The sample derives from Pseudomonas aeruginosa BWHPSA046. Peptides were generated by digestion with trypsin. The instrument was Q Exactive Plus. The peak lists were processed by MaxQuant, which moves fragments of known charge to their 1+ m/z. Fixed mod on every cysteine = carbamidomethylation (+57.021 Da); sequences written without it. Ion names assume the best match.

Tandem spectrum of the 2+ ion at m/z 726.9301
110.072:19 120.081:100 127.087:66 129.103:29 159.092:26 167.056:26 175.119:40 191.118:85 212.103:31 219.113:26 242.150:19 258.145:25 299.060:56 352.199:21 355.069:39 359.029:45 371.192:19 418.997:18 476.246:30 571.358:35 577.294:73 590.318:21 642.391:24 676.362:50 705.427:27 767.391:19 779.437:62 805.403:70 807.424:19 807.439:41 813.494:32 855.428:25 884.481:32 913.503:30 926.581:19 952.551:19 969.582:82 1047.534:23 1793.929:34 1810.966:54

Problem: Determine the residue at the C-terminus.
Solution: Arginine, i.e. R.

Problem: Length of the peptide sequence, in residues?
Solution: The peptide has 14 residues.

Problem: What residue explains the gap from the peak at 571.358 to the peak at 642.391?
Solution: Peak-to-peak difference 71.033; matches alanine (A), residue mass 71.037.

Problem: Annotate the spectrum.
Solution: 175.119 (y1), 571.358 (y5), 642.391 (y6), 813.494 (y7), 969.582 (y9), 242.150 (b3), 371.192 (b4), 952.551 (y9-NH3)

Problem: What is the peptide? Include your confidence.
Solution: VAAELGVK(carb)APVSLR
Posterior probability: 90%
Close rivals: none

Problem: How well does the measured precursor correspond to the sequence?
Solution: Since the calculated m/z is 726.9303, the error works out to -0.3 ppm.

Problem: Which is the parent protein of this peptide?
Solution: Diaminopimelate decarboxylase (lysA, P19572), residues 136 to 149.

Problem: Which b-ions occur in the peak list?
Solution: b3 and b4.